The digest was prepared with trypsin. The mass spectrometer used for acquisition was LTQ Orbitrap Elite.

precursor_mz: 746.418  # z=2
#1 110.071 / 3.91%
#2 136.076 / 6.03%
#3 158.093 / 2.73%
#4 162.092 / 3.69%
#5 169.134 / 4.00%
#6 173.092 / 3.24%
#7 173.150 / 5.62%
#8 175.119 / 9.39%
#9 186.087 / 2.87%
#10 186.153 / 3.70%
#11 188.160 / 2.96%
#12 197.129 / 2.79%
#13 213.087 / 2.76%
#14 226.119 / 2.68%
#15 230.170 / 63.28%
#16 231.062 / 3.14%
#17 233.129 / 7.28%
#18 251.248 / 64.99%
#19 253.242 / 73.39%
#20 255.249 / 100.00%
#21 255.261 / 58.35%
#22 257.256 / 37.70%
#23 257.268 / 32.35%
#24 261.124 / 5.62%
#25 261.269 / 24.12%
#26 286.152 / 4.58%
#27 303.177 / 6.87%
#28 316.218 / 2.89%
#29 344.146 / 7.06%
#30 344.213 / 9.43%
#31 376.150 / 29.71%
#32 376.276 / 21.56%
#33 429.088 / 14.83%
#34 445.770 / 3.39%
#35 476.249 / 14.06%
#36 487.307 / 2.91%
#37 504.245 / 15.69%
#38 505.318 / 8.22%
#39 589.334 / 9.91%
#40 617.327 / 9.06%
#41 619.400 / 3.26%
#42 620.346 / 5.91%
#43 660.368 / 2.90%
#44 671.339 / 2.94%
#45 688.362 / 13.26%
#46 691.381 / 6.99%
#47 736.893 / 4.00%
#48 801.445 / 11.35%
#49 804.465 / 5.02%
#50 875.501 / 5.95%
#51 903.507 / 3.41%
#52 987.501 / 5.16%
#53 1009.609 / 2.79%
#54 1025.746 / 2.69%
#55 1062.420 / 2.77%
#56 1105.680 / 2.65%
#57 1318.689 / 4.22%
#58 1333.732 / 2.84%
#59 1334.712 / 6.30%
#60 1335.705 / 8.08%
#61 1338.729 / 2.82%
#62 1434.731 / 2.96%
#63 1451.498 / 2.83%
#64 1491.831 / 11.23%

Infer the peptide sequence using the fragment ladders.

Given a precursor m/z of 746.418 and a charge of 2+, the neutral mass equals 1490.821 Da.

We read the y series from the C-terminus, starting from water plus a proton (19.018):
y1 376.276: +357.258 = K(+229.16)
y2 505.318: +129.042 = E
y3 620.346: +115.028 = D
y4 691.381: +71.035 = A
y5 804.465: +113.084 = L/I
y6 875.501: +71.036 = A
Last y ion to whole peptide (MH+): 616.33 = an unassigned stretch

b ladder as read from the N-terminus, with a proton (1.007) as the base:
b1 344.213: +343.206 = N with the terminal +229.16
b2 504.245: +160.032 = C(+57.02)
b3 617.327: +113.082 = L/I
b4 688.362: +71.035 = A
b5 801.445: +113.083 = L/I
b7 987.501: +186.056 = a gap (could be A + D, or E + G, in either order)
Difference between MH+ less water and the last b ion: 486.32 = a gap (could be E + K(+229.16), in either order)

Match: (tmt)-NC(cam)LALADEK(tmt), calculated mass 1490.817 Da. The mass differences alone cannot distinguish L from I.

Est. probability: 0.99
Ion assignments: 230.170 cleaved tag, 316.218 a1, 344.213 b1, 376.276 y1, 476.249 a2, 487.307 y2-H2O, 504.245 b2, 505.318 y2, 589.334 a3, 617.327 b3, 620.346 y3, 660.368 a4, 671.339 b4-NH3, 688.362 b4, 691.381 y4, 801.445 b5, 804.465 y5, 875.501 y6, 987.501 b7, 1491.831 prec